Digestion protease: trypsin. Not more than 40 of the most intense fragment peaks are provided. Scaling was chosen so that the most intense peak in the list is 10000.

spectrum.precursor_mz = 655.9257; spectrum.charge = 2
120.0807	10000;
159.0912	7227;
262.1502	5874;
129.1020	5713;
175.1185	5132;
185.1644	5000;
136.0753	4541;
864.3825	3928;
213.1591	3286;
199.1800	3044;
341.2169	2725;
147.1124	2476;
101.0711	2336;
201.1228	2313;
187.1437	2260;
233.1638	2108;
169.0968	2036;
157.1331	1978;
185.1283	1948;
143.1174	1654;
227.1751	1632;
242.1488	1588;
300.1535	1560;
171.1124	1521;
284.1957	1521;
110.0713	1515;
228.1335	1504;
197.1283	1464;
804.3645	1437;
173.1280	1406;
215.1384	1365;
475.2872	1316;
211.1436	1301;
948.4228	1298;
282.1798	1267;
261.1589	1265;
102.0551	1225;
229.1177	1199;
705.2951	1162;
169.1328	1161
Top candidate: LVQLAVLVGSKLA (fairly high)
Calculated mass: 1309.8333 Da
Intensity explained: 16%
Bond coverage: 3 of 12
Neutral mass: 1309.837 Da
Order not fixed by the main ion series: L1-V2, L4-V8, G9-A13
Peak assignments:
120.0807	10000 "unknown";
159.0912	7227 "unknown";
262.1502	5874 "unknown";
129.1020	5713 "unknown";
175.1185	5132 "unknown";
185.1644	5000 "a2";
136.0753	4541 "unknown";
864.3825	3928 "unknown";
213.1591	3286 "b2";
199.1800	3044 "unknown";
341.2169	2725 "b3";
147.1124	2476 "unknown";
101.0711	2336 "imm Q";
201.1228	2313 "unknown";
187.1437	2260 "unknown";
233.1638	2108 "unknown";
169.0968	2036 "unknown";
157.1331	1978 "unknown";
185.1283	1948 "y2-H2O";
143.1174	1654 "unknown";
227.1751	1632 "unknown";
242.1488	1588 "unknown";
300.1535	1560 "unknown";
171.1124	1521 "unknown";
284.1957	1521 "unknown";
110.0713	1515 "unknown";
228.1335	1504 "unknown";
197.1283	1464 "unknown";
804.3645	1437 "unknown";
173.1280	1406 "unknown";
215.1384	1365 "unknown";
475.2872	1316 "y5";
211.1436	1301 "unknown";
948.4228	1298 "unknown";
282.1798	1267 "unknown";
261.1589	1265 "unknown";
102.0551	1225 "unknown";
229.1177	1199 "unknown";
705.2951	1162 "unknown";
169.1328	1161 "unknown"